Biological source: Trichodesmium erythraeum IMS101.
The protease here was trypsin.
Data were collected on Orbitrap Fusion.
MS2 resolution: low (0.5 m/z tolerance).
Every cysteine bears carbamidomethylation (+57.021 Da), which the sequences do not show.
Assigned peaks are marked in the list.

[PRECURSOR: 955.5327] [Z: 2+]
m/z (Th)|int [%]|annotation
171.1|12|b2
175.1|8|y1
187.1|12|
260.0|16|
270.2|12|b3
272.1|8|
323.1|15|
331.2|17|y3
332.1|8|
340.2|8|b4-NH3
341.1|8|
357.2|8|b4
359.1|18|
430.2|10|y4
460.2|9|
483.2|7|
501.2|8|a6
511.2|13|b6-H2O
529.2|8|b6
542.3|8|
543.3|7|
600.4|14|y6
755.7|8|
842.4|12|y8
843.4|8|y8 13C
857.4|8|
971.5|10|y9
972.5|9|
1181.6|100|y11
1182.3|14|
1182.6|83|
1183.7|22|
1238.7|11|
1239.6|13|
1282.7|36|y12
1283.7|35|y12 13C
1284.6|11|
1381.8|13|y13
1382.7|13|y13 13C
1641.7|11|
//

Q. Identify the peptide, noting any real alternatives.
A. GIVSGDVTPIEEIGLVGVR [confident, 99%]

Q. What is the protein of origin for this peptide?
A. Phycobilisome protein (Tery_3650, Q10YG0), residues 95 to 113.